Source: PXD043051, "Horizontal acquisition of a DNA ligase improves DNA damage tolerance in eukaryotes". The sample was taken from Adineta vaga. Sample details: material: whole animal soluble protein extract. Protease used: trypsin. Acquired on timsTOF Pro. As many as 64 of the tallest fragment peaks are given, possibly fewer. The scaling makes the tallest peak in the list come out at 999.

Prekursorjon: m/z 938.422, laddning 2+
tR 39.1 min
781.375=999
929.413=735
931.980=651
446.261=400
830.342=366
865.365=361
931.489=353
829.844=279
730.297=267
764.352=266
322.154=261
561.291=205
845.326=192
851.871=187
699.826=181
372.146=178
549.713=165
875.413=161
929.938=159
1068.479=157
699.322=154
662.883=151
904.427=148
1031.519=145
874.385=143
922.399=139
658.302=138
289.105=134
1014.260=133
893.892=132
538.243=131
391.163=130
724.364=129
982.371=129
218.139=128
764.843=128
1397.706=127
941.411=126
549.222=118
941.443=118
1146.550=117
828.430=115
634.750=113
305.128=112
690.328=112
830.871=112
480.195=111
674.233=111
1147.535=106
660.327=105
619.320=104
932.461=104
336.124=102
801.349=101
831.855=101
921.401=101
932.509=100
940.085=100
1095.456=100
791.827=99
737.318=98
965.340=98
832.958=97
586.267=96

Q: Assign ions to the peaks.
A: y4 (446.261), y5 (561.291), y6 (724.364), y7 (781.375), y9 (1031.519), y10 (1146.550), y12(2+) (699.322), b5 (730.297), b6 (845.326), b7 (982.371), b8 (1095.456), b13(2+) (829.844), b14(2+) (865.365), y7-NH3 (764.352), y12-H2O(2+) (690.328), b7-NH3 (965.340), a2 (322.154), prec-H2O(2+) (929.413), y12(2+)+i (699.826), b13(2+)+i (830.342)

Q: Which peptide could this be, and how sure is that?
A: WYENHDHIGYDLDAK 99%

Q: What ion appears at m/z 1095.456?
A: The m/z 1095.456 peak is b8, meaning the first 8 residues (WYENHDHI), charge 1+.